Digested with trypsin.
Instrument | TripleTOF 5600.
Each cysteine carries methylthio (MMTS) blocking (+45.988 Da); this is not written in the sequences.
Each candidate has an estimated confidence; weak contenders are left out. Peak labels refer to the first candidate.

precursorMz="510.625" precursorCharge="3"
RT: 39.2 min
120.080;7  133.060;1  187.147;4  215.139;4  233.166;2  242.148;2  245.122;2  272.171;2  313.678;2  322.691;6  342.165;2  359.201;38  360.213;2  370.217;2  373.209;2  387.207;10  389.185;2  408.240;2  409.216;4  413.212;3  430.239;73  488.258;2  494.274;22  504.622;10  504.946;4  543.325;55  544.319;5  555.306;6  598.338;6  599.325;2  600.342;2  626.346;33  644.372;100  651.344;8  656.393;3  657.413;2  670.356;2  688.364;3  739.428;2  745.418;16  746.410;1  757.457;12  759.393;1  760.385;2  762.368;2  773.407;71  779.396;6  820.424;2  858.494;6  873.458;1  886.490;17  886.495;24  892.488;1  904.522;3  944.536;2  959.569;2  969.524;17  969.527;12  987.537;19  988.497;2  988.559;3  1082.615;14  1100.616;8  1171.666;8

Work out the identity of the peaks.
* 359.201 = y3
* 430.239 = y4
* 543.325 = y5
* 272.171 = y5(2+)
* 644.372 = y6
* 322.691 = y6(2+)
* 757.457 = y7
* 904.522 = y8
* 408.240 = b4
* 555.306 = b5
* 626.346 = b6
* 313.678 = b6(2+)
* 773.407 = b7
* 387.207 = b7(2+)
* 886.495 = b8
* 987.537 = b9
* 494.274 = b9(2+)
* 1100.616 = b10
* 1171.666 = b11
* 245.122 = y2-17
* 413.212 = y4-17
* 739.428 = y7-18
* 370.217 = y7-18(2+)
* 969.527 = b9-18
* 1082.615 = b10-18
* 598.338 = a6
* 745.418 = a7
* 858.494 = a8
* 504.622 = precursor-18(3+)
* 504.946 = precursor-17(3+)
* 187.147 = internal IT-28
* 215.139 = internal IT
* 120.080 = imm(F)
* 544.319 = y5 iso1
* 746.410 = a7 iso1

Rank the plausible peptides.
RPPGFAFITIAPSR (almost certain, 99%)

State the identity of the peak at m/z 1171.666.
m/z 1171.666: b11, the first 11 residues (RPPGFAFITIA), charge 1+.

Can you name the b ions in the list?
b4, b5, b6, b7, b8, b9, b10 and b11.

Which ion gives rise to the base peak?
m/z 644.372: y6, the last 6 residues (TIAPSR), charge 1+.